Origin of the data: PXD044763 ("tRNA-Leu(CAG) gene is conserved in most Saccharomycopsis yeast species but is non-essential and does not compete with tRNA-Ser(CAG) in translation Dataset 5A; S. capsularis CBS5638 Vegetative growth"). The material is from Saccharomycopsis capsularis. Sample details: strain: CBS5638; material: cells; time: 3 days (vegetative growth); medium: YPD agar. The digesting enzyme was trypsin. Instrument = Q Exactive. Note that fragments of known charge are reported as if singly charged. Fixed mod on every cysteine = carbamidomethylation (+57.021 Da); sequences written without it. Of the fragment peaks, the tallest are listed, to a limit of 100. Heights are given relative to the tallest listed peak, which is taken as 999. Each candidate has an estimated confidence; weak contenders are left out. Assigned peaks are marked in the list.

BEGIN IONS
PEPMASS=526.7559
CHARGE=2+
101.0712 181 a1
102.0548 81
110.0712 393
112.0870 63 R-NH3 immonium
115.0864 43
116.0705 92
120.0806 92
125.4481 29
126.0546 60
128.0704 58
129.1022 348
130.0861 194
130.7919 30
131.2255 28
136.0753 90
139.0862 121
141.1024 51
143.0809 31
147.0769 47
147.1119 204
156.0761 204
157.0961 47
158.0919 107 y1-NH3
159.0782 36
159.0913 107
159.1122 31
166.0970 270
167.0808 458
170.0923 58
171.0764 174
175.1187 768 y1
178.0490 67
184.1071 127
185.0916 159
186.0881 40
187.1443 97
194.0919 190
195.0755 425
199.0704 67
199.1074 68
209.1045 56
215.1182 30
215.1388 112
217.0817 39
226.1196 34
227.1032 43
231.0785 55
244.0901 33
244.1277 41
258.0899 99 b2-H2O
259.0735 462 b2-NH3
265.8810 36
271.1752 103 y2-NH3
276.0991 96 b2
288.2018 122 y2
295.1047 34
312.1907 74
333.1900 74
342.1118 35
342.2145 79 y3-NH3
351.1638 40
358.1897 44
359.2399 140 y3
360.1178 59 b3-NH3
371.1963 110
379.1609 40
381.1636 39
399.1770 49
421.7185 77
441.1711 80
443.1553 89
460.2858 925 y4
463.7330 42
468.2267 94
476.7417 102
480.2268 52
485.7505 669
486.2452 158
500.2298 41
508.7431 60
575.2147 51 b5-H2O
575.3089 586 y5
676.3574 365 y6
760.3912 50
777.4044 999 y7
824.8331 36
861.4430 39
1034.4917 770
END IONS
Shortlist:
1. QM(ox)TTDTAIR (confidence 99%)
Chemical formula: C41H73N13O17S
Precursor mass error: +0.4 ppm
Bond coverage: 7 of 8
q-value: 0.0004
Protein: Protein-arginine N-methyltransferase (DASC09_038860, A0AAV5QPR2)
Residues: 138-146
Precursor neutral mass: 1051.497 Da
Order not shown by the fragments: Q1-M2